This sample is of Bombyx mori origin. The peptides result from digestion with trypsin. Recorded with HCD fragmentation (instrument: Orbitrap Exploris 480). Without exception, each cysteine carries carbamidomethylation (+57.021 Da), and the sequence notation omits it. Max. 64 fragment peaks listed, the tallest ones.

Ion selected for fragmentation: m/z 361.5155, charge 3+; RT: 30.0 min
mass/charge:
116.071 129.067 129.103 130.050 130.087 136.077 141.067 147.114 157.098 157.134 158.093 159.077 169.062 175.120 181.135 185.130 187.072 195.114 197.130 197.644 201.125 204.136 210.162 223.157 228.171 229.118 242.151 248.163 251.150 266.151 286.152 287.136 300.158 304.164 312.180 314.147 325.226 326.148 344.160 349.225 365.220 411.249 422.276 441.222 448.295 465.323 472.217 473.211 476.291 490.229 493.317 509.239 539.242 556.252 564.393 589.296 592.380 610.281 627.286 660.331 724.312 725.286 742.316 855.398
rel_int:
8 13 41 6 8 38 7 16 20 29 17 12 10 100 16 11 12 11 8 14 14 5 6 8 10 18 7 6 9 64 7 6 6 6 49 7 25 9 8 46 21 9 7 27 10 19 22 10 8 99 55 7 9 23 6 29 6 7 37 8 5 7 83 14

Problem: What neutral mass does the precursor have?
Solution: 1081.525 Da [(m/z − 1.00728) × 3].

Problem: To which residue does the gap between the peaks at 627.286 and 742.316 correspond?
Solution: A gap of 115.030 fits aspartate (D), residue mass 115.027.

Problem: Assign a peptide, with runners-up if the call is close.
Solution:
1) VGALDADEHR - 0.99

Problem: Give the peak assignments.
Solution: 175.12 y1, 312.18 y2, 441.22 y3, 556.25 y4, 627.29 y5, 314.15 y5^2, 742.32 y6, 855.40 y7, 157.10 b2, 158.09 y1-NH3, 724.31 y6-H2O, 725.29 y6-NH3, 129.10 a2, 242.15 internal GAL, 300.16 internal ALD
Probably co-isolated: KVPPAVEGER, 3+, precursor 361.21. Ions: 228.17 b2, 304.16 y2, 325.23 b3, 422.28 b4, 490.23 y4, 493.32 b5, 589.30 y5, 660.33 y6